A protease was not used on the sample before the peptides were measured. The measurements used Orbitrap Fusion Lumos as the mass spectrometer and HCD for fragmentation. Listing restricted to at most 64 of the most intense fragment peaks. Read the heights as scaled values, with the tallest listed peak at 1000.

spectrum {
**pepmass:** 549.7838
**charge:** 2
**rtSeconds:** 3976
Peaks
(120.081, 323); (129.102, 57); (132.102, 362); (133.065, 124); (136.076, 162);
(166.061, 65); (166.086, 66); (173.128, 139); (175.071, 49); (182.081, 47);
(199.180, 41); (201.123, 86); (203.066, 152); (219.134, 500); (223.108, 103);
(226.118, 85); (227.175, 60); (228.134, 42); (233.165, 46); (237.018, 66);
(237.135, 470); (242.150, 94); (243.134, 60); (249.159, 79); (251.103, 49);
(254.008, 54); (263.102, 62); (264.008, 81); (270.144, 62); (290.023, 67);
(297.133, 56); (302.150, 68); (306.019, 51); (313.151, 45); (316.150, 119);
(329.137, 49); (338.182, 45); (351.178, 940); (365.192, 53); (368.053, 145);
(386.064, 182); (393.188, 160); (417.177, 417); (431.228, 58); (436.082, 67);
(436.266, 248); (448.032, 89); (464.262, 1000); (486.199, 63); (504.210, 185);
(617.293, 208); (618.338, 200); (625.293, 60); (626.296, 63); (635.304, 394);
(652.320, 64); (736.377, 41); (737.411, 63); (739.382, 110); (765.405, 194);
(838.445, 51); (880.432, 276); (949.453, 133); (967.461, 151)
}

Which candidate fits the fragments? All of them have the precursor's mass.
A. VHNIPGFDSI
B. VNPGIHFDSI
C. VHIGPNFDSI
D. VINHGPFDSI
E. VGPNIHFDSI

Answer: A
How many b and y ions match? 10 for A, 6 for B, 7 for C, 8 for D and 6 for E.

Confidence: very high
Annotation:
  132.102 y1 +I
  219.134 y2 +S
  635.304 y6
  237.135 b2 +VH
  351.178 b3 +N
  464.262 b4 +I
  618.338 b6 +PG
  765.405 b7 +F
  880.432 b8 +D
  967.461 b9 +S
  201.123 y2-H2O
  316.150 y3-H2O
  617.293 y6-H2O
  949.453 b9-H2O
  436.266 a4
  737.411 a7
  175.071 internal-DS-CO
  203.066 internal-DS
  228.134 internal-NI
  263.102 internal-FD
  302.150 internal-PGF
  365.192 internal-HNI
  417.177 internal-PGFD
  504.210 internal-PGFDS
  120.081 imm F